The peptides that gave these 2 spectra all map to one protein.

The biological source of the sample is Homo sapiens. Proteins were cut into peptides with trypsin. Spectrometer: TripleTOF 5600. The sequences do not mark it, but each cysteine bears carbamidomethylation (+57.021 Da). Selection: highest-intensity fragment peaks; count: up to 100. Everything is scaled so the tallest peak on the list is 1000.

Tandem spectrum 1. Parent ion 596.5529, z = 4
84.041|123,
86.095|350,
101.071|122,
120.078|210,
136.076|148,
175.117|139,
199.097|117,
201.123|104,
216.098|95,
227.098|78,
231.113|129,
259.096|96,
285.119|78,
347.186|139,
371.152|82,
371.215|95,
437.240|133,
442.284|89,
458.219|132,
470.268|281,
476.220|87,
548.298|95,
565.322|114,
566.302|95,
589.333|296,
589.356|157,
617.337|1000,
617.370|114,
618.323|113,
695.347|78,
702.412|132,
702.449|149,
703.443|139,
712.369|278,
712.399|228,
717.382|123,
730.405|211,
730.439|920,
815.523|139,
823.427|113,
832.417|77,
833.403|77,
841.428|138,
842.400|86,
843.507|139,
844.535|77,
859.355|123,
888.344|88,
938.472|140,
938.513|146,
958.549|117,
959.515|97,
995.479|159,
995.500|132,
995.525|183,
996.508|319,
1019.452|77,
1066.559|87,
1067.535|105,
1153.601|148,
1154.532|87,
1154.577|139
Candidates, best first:
1. RDVVFLIDGSQSAGPEFQYVR, 99%
Fragment assignments: {"immonium L/I": 86.10, "immonium Q": 101.07, "immonium F": 120.08, "immonium Y": 136.08, "y1": 175.12, "int(SQ)": 216.10, "b4": 470.27, "b5": 617.34, "y5-17": 695.35, "y5": 712.37, "b6": 730.44, "y6": 841.43, "b7": 843.51, "y7": 938.47, "b8": 958.55, "y8": 995.50}

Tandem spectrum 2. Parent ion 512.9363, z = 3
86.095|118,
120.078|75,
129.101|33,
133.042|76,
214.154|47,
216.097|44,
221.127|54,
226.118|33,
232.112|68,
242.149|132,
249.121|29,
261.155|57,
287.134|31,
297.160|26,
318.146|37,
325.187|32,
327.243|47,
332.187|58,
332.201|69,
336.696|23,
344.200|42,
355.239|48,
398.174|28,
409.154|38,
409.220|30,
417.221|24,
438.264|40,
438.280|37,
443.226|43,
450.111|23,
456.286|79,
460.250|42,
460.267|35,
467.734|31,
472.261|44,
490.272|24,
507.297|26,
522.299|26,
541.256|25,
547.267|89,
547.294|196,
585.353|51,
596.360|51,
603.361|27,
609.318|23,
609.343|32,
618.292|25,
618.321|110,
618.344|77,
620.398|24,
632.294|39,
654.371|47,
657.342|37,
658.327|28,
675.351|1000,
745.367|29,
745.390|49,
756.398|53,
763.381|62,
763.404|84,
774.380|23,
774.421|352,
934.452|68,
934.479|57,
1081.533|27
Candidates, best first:
1. AGILTFCVGASQANK, 99%
Fragment assignments: {"immonium L/I": 86.10, "immonium F": 120.08, "a3": 214.15, "int(SQ)": 216.10, "b3": 242.15, "y2": 261.16, "int(ASQ)": 287.13, "a4": 327.24, "y3": 332.19, "b4": 355.24, "int(TFC)": 409.15, "b5-18": 438.26, "y4-17": 443.23, "b5": 456.29, "y4": 460.25, "y9^2": 467.73, "y10^2": 541.26, "y5": 547.29, "b6-18": 585.35, "b6": 603.36, "y6": 618.32, "y7-18": 657.34, "y7-17": 658.33, "y7": 675.35, "b7-18": 745.37, "y8-18": 756.40, "b7": 763.38, "y8": 774.42, "y9": 934.45, "y10": 1081.53}

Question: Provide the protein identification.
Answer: Collagen alpha-3(VI) chain (COL6A3, P12111).